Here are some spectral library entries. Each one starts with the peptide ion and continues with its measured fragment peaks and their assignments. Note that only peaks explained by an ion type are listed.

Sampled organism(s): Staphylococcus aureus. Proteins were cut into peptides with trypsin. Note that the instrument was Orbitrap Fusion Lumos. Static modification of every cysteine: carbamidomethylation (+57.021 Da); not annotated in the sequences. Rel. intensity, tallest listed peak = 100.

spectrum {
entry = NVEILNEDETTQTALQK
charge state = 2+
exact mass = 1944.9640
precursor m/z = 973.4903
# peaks
129.102[2] y1-18
130.086[2] y1-17
147.113[4] y1
186.123[43] a2
197.092[4] b2-17
199.180[2] internal IL-28
214.119[71] b2
215.139[7] internal EI-28
227.175[2] internal IL
228.134[6] internal LN
229.118[5] internal VE
242.150[3] internal LQ
243.134[8] internal EI
244.092[3] internal NE
257.161[4] y2-18
258.145[8] y2-17
275.171[9] y2
315.165[2] a3
324.192[2] internal VEI-18
325.151[4] b3-18
326.135[7] b3-17
341.218[3] internal ILN
342.204[3] internal VEI
343.161[100] b3
357.177[3] internal LNE
359.120[2] internal NED
388.256[15] y3
414.237[2] internal QTAL
428.251[4] a4
439.220[4] b4-17
456.245[31] b4
459.293[20] y4
470.262[3] internal EILN
472.205[2] internal LNED
488.164[2] internal NEDE
552.306[2] b5-17
560.341[27] y5
569.330[5] b5
671.375[5] y6-17
688.399[12] y6
772.421[2] y7-17
789.445[20] y7
795.389[2] b7-17
812.415[2] b7
890.493[21] y8
1001.520[7] y9-18
1019.532[22] y9
1116.546[3] y10-18
1117.529[3] y10-17
1134.561[44] y10
1245.593[10] y11-18
1263.603[33] y11
1359.634[5] y12-18
1360.623[20] y12-17
1377.644[83] y12
1472.719[4] y13-18
1473.705[15] y13-17
1490.726[72] y13
1586.789[3] y14-17
1603.806[15] y14
1732.852[10] y15
}
Assignment confidence: 99%

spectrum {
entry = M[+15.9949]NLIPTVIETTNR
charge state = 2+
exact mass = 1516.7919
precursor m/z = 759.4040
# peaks
245.059[1] b2-17
262.085[14] b2
311.171[3] b3-64
347.175[2] a3
357.160[1] b3-18
358.144[1] b3-17
375.170[33] b3
460.259[2] a4
488.253[1] b4
491.257[2] y4
620.299[1] y5
733.385[3] y6
832.453[1] y7
933.498[2] y8
1012.540[3] y9-18
1013.533[4] y9-17
1030.553[100] y9
1143.636[14] y10
1256.722[2] y11
}
Assignment confidence: 99%

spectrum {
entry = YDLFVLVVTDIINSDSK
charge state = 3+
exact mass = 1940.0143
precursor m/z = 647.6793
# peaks
120.081[10] F immonium
129.101[7] y1-18
136.075[22] Y immonium
166.086[7] y3-18^2
183.112[7] internal VT-18
185.164[7] internal VL-28
201.123[19] internal VT
213.160[13] internal VL
217.081[6] internal TD
229.117[8] internal DL
234.145[24] y2
247.142[10] internal FV
251.101[9] a2
261.158[14] internal LF
279.097[16] b2
330.165[16] internal TDI
376.185[13] internal DLF
392.181[19] b3
436.205[22] y4
459.294[8] internal FVLV
475.256[14] internal DLFV
511.251[9] a4
539.250[10] b4
550.247[51] y5
610.323[13] a5
638.320[38] b5
663.331[80] y6
751.399[41] b6
776.415[33] y7
850.471[14] b7
891.436[58] y8
992.486[100] y9
1091.552[25] y10
1190.621[12] y11
}
Assignment confidence: 99%

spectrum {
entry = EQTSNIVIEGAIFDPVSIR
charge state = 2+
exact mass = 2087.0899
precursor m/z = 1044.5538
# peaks
120.080[4] F immonium
175.119[6] y1
202.083[5] internal SN
240.097[9] b2-18
315.168[4] internal SNI
341.145[7] b3-18
375.236[6] y3
389.217[10] internal GAIF
571.356[100] y5
655.303[14] b6-18
673.313[7] b6
833.441[9] y7
946.544[7] y8
1074.594[36] y10
1203.641[32] y11
1316.717[57] y12
1415.787[65] y13
1528.862[10] y14
}
Assignment confidence: 99%

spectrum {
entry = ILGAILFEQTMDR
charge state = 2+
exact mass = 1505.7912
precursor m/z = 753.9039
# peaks
171.113[2] internal LG
175.119[10] y1
199.180[22] a2
227.175[13] b2
242.150[16] internal LGA
284.197[19] b3
290.147[1] y2
327.239[16] a4
355.234[25] b4
421.187[2] y3
440.324[6] a5
468.319[8] b5
522.235[5] y4
632.285[1] y5-18
633.268[2] y5-17
650.294[11] y5
761.327[2] y6-18
779.336[21] y6
908.394[1] y7-18
909.381[2] y7-17
926.404[70] y7
1021.475[2] y8-18
1039.487[90] y8
1134.555[1] y9-18
1152.570[41] y9
1223.608[9] y10
1262.623[1] y11-18
1263.597[2] y11-17
1280.629[100] y11
1393.715[8] y12
}
Assignment confidence: 99%